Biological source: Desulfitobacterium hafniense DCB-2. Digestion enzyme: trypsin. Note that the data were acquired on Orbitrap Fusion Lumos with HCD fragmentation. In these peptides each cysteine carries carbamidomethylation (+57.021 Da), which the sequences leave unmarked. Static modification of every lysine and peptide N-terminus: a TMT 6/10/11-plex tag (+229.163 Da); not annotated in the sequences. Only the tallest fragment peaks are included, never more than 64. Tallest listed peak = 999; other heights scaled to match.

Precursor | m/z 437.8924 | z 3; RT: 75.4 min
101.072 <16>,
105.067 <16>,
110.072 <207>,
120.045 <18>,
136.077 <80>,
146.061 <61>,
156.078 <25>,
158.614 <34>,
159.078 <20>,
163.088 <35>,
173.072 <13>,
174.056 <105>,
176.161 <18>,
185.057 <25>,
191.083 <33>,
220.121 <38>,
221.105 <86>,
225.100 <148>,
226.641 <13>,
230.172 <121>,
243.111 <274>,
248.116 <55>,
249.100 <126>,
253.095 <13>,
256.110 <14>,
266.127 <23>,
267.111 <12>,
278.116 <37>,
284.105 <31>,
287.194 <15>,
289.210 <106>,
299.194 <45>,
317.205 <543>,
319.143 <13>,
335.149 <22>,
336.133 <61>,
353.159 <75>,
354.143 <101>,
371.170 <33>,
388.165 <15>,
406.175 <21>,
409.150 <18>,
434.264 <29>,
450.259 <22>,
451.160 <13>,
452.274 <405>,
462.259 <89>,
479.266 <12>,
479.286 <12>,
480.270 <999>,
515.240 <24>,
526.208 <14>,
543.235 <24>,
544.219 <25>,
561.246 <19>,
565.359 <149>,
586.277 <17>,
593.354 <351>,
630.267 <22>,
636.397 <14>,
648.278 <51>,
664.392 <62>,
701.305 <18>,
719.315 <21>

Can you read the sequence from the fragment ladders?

The precursor at m/z 437.8924, charge 3+, has a neutral mass of 1310.655 Da.

Beginning at water plus a proton (19.018), read the y ions from the C-terminus:
y2 243.111: +224.093 = tentatively H + S, order unknown
y3 371.170: +128.059 = Q
y4 561.246: +190.076 = W(+3.99)
y5 648.278: +87.032 = S
y6 719.315: +71.037 = A
Whole peptide (MH+) minus the last y ion: 592.35 = unidentified residues

b series, N-terminal residue first, counted from a proton (1.007):
b1 317.205: +316.198 = S with the terminal +229.16
b2 480.270: +163.065 = Y
b3 593.354: +113.084 = L/I
b4 664.392: +71.038 = A

Combined: SYLASW[Trp->Kynurenin]Q[224.093]. These steps give only the mass of each gap. L stands for leucine or isoleucine, which have the same mass.

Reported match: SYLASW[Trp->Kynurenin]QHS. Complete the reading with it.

224.093: HS, 224.091 by calculation
The peptide's calculated mass is 1310.646 Da.

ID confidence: strong, 90%
Fragment annotation: 101.072 imm(Q), 110.072 imm(H), 136.077 imm(Y), 159.078 int(AS), 225.100 y2-H2O, 230.172 whole tag, 243.111 y2, 266.127 int(QH), 278.116 int(SW[Trp->Kynurenin]), 289.210 a1, 317.205 b1, 319.143 int(W[Trp->Kynurenin]Q), 353.159 y3-H2O, 354.143 y3-NH3, 371.170 y3, 388.165 int(SW[Trp->Kynurenin]Q-H2O), 406.175 int(SW[Trp->Kynurenin]Q), 452.274 a2, 462.259 b2-H2O, 480.270 b2, 543.235 y4-H2O, 544.219 y4-NH3, 561.246 y4, 565.359 a3, 593.354 b3, 630.267 y5-H2O, 636.397 a4, 648.278 y5, 664.392 b4, 701.305 y6-H2O, 719.315 y6